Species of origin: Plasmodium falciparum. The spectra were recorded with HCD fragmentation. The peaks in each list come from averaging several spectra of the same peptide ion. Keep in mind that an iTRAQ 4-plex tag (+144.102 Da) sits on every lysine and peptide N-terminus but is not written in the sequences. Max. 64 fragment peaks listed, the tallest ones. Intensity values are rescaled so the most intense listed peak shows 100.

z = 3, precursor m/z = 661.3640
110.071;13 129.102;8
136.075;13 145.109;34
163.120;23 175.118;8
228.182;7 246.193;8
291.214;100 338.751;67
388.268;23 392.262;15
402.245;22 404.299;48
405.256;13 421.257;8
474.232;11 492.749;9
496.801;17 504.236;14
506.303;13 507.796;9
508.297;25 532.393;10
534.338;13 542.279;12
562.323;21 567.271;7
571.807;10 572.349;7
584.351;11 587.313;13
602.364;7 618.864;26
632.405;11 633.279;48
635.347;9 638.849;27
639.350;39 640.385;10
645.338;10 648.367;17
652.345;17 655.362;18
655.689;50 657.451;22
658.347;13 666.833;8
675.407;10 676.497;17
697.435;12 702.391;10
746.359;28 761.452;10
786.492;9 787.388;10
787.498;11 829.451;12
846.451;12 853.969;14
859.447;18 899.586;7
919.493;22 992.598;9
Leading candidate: MNNEILMSNDKIK
Confidence in the match: 99%
Chemical formula: C76[13C]9H148N21[15N]3O25S2 | Theoretical neutral mass: 1981.0702 Da | Share of listed intensity explained: 47% | Backbone bonds with an ion: 9 of 12
Ion assignments: 145.109 tag ion, 291.214 y1, 338.751 y3 2+, 404.299 y2, 496.801 y6 2+, 504.236 b3, 562.323 y7 2+, 618.864 y8 2+, 633.279 b4, 655.362 precursor-H2O 3+, 655.689 precursor-NH3 3+, 675.407 y9 2+, 676.497 y3, 746.359 b5, 853.969 y12 2+, 859.447 b6, 992.598 y6